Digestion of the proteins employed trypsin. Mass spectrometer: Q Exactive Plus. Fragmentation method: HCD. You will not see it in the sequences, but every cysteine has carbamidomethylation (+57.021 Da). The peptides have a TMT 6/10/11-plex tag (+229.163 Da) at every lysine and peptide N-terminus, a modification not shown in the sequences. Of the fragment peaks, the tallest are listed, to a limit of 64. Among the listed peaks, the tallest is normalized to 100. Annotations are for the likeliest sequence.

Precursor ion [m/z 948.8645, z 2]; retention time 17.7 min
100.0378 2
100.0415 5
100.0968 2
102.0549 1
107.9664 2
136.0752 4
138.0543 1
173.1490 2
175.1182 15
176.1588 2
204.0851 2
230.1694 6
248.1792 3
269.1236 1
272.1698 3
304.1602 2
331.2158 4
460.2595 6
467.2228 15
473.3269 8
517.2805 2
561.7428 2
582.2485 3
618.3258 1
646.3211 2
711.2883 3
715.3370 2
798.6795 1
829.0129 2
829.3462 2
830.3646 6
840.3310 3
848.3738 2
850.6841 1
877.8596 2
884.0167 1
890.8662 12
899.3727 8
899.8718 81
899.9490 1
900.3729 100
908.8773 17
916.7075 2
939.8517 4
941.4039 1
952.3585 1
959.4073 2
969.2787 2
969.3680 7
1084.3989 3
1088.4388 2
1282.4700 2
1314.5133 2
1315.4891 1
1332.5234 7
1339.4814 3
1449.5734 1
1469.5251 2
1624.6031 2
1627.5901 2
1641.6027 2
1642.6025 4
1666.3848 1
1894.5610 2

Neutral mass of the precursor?
With 1.00728 as the proton mass, (m/z − 1.00728) × 2 = 1895.714 Da.

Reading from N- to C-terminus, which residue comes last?
Arginine [R].

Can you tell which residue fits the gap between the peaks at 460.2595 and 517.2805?
The two peaks differ by 57.0210; this matches glycine (G), residue mass 57.0215.

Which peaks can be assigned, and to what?
175.12  y1
304.16  y2
467.22  y3
582.25  y4
711.29  y5
840.33  y6
969.37  y7
1084.40  y8
331.22  b1
460.26  b2
517.28  b3
646.32  b4
952.36  y7-NH3
1282.47  y10-H3PO4
1339.48  y11-H3PO4
715.34  b5-H3PO4
830.36  b6-H3PO4
959.41  b7-H3PO4
1332.52  b10-H3PO4
618.33  a4
899.87  p-H3PO4²⁺
939.85  p-H2O²⁺
102.05  imm(E)
136.08  imm(Y)
230.17  intact tag
900.37  p-H3PO4²⁺ 13C

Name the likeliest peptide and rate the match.
TEGES[+79.9663]DEEEDYER (confidence 99%)

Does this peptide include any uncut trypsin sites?
Missed sites: 0.

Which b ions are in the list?
b1, b2, b3 and b4.